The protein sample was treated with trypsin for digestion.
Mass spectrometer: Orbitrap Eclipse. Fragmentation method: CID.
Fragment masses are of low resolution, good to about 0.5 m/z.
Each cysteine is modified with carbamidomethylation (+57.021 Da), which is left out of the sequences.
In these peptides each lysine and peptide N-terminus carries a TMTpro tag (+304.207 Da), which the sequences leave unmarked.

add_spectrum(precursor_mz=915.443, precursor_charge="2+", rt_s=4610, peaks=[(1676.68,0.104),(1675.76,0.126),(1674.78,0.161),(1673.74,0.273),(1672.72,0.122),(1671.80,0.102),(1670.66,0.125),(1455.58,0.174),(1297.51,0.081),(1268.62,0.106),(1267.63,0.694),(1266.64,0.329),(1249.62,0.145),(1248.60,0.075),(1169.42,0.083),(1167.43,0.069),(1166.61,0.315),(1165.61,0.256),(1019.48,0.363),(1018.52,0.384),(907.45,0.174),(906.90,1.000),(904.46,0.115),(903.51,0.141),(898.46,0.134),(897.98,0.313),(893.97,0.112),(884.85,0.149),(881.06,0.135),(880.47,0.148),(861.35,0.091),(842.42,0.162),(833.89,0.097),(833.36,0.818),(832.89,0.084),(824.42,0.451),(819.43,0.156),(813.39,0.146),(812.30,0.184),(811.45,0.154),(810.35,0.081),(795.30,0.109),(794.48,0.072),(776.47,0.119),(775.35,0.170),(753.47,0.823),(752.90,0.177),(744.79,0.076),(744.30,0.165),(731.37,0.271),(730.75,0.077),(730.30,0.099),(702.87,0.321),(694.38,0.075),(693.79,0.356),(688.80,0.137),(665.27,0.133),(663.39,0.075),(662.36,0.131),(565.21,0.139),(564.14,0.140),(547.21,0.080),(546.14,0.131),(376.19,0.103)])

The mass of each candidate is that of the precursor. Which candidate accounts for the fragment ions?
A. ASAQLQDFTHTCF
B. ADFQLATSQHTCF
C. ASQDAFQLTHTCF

Answer: A (ASAQLQDFTHTCF).

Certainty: 0.99
Annotated peaks: b1 (376.19) | y4-H2O (546.14) | y4 (564.14) | b4 (662.36) | b4+i (663.39) | y5 (665.27) | b11²⁺ (752.90) | b5 (775.35) | y6-H2O (794.48) | y6 (812.30) | b12²⁺ (833.36) | b6 (903.51) | prec-H2O²⁺ (906.90) | b7 (1018.52) | b8 (1165.61) | b9-H2O (1248.60) | b9-NH3 (1249.62) | b9 (1266.64)